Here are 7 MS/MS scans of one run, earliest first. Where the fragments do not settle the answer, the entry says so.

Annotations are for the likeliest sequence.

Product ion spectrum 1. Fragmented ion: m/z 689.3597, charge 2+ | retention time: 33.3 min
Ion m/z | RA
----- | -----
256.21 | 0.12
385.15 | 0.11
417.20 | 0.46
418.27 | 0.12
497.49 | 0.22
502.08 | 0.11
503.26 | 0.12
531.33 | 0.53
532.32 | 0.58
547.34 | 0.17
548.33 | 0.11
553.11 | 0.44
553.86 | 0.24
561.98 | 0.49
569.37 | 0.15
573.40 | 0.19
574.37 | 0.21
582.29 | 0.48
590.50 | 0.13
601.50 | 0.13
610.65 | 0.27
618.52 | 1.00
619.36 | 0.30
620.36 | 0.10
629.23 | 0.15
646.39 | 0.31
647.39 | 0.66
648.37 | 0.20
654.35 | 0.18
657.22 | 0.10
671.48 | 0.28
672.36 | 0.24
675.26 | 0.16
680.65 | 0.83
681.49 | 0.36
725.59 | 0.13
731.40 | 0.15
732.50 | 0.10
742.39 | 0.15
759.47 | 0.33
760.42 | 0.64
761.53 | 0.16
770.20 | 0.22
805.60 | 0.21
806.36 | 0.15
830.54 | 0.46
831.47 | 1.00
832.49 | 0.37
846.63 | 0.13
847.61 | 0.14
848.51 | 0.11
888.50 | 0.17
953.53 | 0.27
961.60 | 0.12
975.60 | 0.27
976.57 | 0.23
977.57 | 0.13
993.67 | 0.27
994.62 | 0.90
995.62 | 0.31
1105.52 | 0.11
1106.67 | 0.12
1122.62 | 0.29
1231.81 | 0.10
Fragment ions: y(3) +NRK 417.20, y(4) +N(+0.98) 532.32, y(5) +D 647.39, y(6) +I 760.42, y(7) +A 831.47, y(8) +Y 994.62, y(9) +Q 1122.62, y(9)^2+ 561.98, b(3) +AAI 256.21, b(5) +QY 547.34, b(7) +AI 731.40, b(8) +D 846.63, b(9) +N(+0.98) 961.60, y(6)-H2O 742.39, y(10)^2+ or b(6) 618.52, precursor-H2O^2+ 680.65, y(3) isotope 418.27, y(5) isotope 648.37, y(6) isotope 761.53, y(7) isotope 832.49, y(8) isotope 995.62
Sequences that fit: {"AAIQYAIDN(+0.98)NRK": "75%", "AAIQ(+0.98)YAIDNNRK": "20%"}
Same sequence; the site is what is uncertain.

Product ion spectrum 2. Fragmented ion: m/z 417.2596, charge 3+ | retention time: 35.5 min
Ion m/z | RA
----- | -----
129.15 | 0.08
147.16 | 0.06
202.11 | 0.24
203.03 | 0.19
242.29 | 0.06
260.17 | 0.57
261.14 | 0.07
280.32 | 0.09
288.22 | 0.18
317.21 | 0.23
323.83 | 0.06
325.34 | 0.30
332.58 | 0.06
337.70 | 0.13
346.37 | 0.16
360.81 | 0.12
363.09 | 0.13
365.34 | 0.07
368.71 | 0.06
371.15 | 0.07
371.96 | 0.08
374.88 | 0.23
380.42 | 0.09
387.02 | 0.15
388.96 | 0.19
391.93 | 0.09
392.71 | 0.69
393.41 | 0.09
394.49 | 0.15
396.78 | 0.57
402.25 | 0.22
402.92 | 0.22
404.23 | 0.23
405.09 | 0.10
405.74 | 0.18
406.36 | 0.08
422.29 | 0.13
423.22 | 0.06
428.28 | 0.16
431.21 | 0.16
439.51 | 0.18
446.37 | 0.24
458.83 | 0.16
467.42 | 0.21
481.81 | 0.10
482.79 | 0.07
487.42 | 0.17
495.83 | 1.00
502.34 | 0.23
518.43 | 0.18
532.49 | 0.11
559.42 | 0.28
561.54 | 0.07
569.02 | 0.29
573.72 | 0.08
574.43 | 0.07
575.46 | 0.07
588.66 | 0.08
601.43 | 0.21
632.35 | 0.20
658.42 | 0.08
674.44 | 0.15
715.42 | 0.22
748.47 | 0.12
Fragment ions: y(1) +K 147.16, y(2) +I 260.17, y(4) +IE 502.34, y(5) +V 601.43, y(6) +N 715.42, b(5)^2+ 325.34, b(6) +V 748.47, b(6)^2+ 374.88, b(7)^2+ +I 431.21, b(8)^2+ +E 495.83, y(3)-H2O 371.15, b(3)-H2O 404.23, b(3) or b(7)-H2O^2+ 422.29
Sequences that fit: {"(+57.02)-KVHINVIEIK": "50%", "KVH(+57.02)INVIEIK": "20%", "none of these": "30%"}
Same sequence; the site is what is uncertain.

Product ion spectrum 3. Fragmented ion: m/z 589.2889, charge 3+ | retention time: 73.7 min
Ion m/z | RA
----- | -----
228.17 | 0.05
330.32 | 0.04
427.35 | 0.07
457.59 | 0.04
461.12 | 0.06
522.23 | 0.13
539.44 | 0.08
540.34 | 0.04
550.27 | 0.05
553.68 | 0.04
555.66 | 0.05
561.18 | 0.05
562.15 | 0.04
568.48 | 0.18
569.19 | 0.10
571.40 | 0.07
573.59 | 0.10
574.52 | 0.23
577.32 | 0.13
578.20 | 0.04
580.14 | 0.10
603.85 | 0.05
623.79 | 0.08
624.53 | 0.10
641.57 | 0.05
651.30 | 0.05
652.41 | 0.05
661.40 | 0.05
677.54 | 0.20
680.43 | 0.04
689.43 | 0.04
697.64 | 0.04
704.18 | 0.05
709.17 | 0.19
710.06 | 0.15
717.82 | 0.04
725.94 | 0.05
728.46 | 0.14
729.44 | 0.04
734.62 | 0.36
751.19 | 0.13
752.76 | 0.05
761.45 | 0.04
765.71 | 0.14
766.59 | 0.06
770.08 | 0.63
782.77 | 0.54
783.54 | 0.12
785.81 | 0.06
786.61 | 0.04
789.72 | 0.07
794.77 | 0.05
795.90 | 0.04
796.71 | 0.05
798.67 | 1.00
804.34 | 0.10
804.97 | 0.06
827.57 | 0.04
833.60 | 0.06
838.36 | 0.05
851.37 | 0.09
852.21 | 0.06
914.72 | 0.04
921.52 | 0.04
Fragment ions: nothing assigned
Sequences that fit: not identified

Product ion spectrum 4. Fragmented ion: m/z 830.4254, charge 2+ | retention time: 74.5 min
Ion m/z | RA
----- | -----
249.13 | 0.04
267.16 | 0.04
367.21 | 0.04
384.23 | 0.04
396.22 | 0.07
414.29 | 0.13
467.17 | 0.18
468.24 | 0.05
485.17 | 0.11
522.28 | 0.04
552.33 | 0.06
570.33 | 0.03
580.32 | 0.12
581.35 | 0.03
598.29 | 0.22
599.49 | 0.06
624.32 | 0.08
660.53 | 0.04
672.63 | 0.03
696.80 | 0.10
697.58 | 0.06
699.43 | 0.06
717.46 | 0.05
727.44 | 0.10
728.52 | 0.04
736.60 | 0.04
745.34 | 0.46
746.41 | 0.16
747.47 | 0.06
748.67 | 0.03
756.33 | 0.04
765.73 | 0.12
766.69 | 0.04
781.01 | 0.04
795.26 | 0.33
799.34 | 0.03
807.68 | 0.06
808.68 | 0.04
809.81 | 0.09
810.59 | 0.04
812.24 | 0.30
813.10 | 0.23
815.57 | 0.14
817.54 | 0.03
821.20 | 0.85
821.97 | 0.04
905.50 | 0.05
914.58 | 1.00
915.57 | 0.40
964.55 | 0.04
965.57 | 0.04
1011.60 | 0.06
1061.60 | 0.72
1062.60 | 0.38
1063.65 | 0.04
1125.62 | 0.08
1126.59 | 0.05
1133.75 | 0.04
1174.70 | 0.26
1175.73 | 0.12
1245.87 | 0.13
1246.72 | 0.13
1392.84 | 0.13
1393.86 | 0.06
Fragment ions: y(4) 522.28, y(7) +ASH 817.54, y(8) +P 914.58, y(9) +F 1061.60, y(10) +I 1174.70, y(11) +A 1245.87, y(12) +F 1392.84, y(12)^2+ 696.80, y(13)^2+ +H 765.73, b(2) +EH 267.16, b(3) +F 414.29, b(4) +A 485.17, b(5) +I 598.29, b(6) +F 745.34, y(7)-H2O 799.34, b(2)-H2O 249.13, b(3)-H2O 396.22, b(4)-H2O 467.17, b(5)-H2O 580.32, b(6)-H2O 727.44, a(5) 570.33, a(6) 717.46, precursor-H2O^2+ 821.20, b(4)-H2O isotope 468.24, b(5)-H2O isotope 581.35, b(5) isotope 599.49, y(8) isotope 915.57, y(9) isotope 1062.60, y(10) isotope 1175.73, y(11) isotope 1246.72, y(12) isotope 1393.86
Sequences that fit: {"EHFAIFPASHFVTR picked at isotope +1": "99%"}

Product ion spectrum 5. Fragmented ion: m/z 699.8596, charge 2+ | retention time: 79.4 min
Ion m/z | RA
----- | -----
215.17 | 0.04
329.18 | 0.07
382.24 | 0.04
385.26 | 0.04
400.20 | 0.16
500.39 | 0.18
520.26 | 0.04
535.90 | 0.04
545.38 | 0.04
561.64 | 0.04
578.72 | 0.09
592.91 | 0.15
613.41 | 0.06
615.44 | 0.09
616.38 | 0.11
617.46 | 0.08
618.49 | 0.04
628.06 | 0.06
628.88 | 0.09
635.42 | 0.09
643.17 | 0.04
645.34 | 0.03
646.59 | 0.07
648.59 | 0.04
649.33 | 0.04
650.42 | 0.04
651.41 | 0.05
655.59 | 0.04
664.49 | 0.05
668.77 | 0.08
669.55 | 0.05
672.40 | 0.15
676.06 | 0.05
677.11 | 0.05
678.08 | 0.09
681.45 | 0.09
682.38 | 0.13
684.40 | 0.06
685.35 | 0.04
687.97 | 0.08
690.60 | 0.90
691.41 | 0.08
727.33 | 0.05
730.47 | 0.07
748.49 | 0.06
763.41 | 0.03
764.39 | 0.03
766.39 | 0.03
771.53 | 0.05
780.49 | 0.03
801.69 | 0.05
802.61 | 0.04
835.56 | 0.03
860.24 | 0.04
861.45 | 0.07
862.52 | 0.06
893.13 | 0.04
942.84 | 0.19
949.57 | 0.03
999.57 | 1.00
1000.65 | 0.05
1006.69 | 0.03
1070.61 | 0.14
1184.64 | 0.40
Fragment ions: nothing assigned
Sequences that fit: no peptide assigned

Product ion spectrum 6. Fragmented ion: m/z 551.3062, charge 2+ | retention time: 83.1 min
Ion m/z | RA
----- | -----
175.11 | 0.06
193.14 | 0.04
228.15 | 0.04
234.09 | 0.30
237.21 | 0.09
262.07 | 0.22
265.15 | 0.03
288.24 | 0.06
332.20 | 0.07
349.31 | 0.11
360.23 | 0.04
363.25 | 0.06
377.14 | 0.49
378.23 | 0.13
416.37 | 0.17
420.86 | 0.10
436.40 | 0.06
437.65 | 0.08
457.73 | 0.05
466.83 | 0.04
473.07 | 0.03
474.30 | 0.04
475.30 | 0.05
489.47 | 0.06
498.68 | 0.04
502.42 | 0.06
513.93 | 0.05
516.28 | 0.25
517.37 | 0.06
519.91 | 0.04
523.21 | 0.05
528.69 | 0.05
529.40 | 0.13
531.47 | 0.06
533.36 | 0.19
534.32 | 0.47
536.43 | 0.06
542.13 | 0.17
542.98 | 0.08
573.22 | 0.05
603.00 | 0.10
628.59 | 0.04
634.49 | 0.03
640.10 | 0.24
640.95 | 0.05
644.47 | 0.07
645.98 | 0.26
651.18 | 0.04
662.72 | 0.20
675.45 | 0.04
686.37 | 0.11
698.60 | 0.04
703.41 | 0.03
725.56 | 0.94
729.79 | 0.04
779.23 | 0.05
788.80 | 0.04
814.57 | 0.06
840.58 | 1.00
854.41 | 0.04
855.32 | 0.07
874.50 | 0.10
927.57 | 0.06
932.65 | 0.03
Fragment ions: y(1) +R 175.11, y(2) +I 288.24, y(3) +Q 416.37, y(4) +L 529.40, y(6) +PV 725.56, y(6)^2+ 363.25, y(7) +D 840.58, y(7)^2+ 420.86, b(2) +(+57.02)-GF 262.07, b(3) +D 377.14, b(4) +P 474.30, b(5) +V 573.22, b(6) +L 686.37, b(7) +Q 814.57, b(8) +I 927.57, a(2) 234.09, a(3) 349.31, precursor-H2O^2+ 542.13, b(3) isotope 378.23
Sequences that fit: {"(+57.02)-GFDPVLQIR": "70%", "none of these": "30%"}

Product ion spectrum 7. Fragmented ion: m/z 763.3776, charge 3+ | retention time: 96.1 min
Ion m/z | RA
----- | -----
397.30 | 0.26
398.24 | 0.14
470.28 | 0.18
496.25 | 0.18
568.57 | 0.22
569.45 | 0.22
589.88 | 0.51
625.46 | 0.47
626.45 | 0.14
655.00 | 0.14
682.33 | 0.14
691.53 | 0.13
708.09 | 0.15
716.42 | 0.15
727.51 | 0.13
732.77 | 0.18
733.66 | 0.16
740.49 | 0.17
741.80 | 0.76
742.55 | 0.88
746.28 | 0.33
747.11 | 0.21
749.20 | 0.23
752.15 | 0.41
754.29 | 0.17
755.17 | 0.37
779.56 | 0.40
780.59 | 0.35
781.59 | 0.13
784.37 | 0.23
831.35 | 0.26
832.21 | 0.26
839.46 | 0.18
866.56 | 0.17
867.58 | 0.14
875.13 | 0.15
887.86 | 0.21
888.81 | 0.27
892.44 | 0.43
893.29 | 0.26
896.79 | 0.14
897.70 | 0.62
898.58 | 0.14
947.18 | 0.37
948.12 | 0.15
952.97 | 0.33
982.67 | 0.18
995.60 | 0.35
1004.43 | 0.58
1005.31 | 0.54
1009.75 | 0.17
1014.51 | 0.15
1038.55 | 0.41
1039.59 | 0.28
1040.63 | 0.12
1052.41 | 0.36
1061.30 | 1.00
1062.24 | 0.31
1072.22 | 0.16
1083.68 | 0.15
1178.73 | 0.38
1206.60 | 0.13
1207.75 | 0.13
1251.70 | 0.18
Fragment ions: y(4) 470.28, y(5) +V 569.45, y(6) +L 682.33, y(7) +P 779.56, y(8) +S 866.56, y(18)^2+ 1004.43, b(4) 397.30, b(5) +V 496.25, b(9) 1038.55, b(11) +PA 1206.60, b(14)^2+ +TDS 755.17, b(10)^2+ or y(11)-H2O^2+ 568.57, b(9) isotope 1039.59
Sequences that fit: {"(+26.02)-AAIDVFEHEPATDSPLVAHDK": "85%", "none of these": "15%"}

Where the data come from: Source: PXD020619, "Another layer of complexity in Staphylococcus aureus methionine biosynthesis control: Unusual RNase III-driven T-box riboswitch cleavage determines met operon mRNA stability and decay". The sample was sourced from Staphylococcus aureus subsp. aureus str. Newman. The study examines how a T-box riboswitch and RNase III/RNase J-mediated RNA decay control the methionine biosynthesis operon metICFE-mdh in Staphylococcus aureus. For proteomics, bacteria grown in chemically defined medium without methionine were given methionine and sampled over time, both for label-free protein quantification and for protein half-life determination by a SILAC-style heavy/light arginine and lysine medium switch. The proteins underwent trypsin digestion. Fragmentation method: CID. Fragment masses are of low resolution, good to about 0.5 m/z.